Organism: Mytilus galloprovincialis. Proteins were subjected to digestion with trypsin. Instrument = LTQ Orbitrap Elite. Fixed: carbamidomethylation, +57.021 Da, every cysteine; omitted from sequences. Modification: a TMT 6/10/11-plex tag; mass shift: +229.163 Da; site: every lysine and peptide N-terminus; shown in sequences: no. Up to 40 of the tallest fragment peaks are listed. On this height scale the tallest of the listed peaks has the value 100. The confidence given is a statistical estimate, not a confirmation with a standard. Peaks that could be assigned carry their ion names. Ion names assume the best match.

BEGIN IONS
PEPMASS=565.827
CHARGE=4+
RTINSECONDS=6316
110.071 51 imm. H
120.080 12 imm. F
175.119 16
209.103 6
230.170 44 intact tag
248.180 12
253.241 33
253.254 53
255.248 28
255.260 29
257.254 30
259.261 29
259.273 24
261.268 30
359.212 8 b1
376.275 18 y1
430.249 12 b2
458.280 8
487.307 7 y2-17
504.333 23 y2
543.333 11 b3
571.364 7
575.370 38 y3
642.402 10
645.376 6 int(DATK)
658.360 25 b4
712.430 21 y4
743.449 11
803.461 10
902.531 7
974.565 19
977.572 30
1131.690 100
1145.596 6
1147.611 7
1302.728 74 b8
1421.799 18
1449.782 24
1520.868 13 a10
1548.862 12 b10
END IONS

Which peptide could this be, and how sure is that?
EALDATKDFVHAQK [99%]

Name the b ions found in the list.
b1, b2, b3, b4, b8 and b10.